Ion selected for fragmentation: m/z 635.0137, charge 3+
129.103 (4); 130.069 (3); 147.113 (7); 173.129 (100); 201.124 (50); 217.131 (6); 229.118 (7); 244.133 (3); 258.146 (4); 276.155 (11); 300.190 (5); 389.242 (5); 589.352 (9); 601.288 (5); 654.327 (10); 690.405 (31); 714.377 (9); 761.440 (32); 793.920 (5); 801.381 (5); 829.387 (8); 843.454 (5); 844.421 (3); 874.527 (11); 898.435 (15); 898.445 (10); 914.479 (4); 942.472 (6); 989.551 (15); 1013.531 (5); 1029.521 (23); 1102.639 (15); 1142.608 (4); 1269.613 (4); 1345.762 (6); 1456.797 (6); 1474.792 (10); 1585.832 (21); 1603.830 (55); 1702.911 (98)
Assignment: SLVEEDKLDLATSLIEK (prob. 0.99)
PTMs: none; Formula: C83H143N19O31; Mass error: -0.2 ppm; Cleavages seen: 13 of 16; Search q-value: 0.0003; Observed mass: 1902.019 Da; Residues whose order the peaks leave open: S1-L2, D6-K7, S13-L14
Annotation:
y1-18	129.103
y2-17^2	130.069
y1	147.113
a2	173.129
b2	201.124
internal VE	229.118
y2-18	258.146
y2	276.155
b3	300.190
y3	389.242
y5	589.352
y6	690.405
y7	761.440
y14-17^2	793.920
y15-17^2	843.454
y8	874.527
b8	914.479
y9	989.551
b9	1029.521
y10	1102.639
b10	1142.608
y12	1345.762
y13-18	1456.797
y13	1474.792
y14-18	1585.832
y14	1603.830
y15	1702.911

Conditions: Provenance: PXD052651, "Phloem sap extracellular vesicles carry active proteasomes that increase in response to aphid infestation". The sample comes from Cucumis melo var. momordica. The study characterises the proteome of extracellular vesicles isolated from melon phloem sap and asks how it changes in response to aphid infestation. Vesicle samples from aphid-infested and non-infested plants were analysed; each run holds two pooled samples, with two runs per condition. Sample details: material: phloem sap extracellular vesicles. The protease here was trypsin. Measurements were performed with TripleTOF 5600 as the instrument.